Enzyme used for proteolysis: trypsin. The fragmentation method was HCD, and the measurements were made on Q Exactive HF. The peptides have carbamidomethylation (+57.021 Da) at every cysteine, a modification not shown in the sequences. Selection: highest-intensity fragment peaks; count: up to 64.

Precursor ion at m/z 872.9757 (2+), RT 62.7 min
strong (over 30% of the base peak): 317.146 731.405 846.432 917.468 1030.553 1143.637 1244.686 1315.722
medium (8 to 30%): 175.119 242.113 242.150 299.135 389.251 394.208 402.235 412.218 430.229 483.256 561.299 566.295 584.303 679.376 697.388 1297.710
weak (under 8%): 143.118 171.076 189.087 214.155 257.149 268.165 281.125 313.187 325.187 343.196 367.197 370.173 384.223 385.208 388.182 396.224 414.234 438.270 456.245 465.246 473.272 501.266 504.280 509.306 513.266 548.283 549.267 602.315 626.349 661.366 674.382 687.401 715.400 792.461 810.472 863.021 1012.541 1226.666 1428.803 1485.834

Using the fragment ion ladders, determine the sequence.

Precursor at m/z 872.9757 and 2+, hence neutral mass 1743.937 Da.

Reading the y ions from the C-terminus, with water plus a proton (19.018) as the start:
y1 175.119: +156.101 = R
y3 389.251: +214.132 = a gap, perhaps L/I + T
y4 504.280: +115.029 = D
y5 561.299: +57.019 = G
y6 674.382: +113.083 = L/I
y7 731.405: +57.023 = G
y8 846.432: +115.027 = D
y9 917.468: +71.036 = A
y10 1030.553: +113.085 = L/I
y11 1143.637: +113.084 = L/I
y12 1244.686: +101.049 = T
y13 1315.722: +71.036 = A
y14 1428.803: +113.081 = L/I
y15 1485.834: +57.031 = G
Gap between the last y ion and the whole peptide (MH+): 259.11 = a gap, perhaps C(+57.02) + V, or M + Q

Beginning at a proton (1.007), read the b ions from the N-terminus:
b2 189.087: +188.080 = a gap, perhaps G + M, or S + T
b? 317.146: +128.059 = a gap, perhaps Q, or A + G
b? 430.229: +113.083 = L/I
b? 501.266: +71.037 = A
b? 602.315: +101.049 = T
b? 715.400: +113.085 = L/I

b 189.087 plus y 1485.834 differs from the neutral mass plus two protons by 71.03 = A

The steps fix <gap 188.080>AGLATLLADGLGD<gap 214.132>R, where a mass stands for residues that they leave open. Mass does not tell L from I, so L stands for either.

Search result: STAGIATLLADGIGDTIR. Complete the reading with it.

Gap 188.080 -> ST (188.080)
Gap 214.132 -> TI (214.132)
Peptide mass: 1743.937 Da (calculated).

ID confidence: 99%
Peak assignments:
1030.553 → y10
1315.722 → y13
917.468 → y9
1244.686 → y12
731.405 → y7
1143.637 → y11
317.146 → b4
846.432 → y8
561.299 → y5
402.235 → a5
389.251 → y3
697.388 → b8-H2O
584.303 → b7-H2O
299.135 → b4-H2O
412.218 → b5-H2O
430.229 → b5
242.113 → b3-H2O
1297.710 → y13-H2O
483.256 → b6-H2O
175.119 → y1
242.150 → int. AGI
171.076 → b2-H2O
313.187 → int. AGIA
602.315 → b7
504.280 → y4
674.382 → y6
1485.834 → y15
715.400 → b8
1428.803 → y14
501.266 → b6
189.087 → b2
1226.666 → y12-H2O
810.472 → b9-H2O
343.196 → int. TAGI
473.272 → a6
1012.541 → y10-H2O
687.401 → a8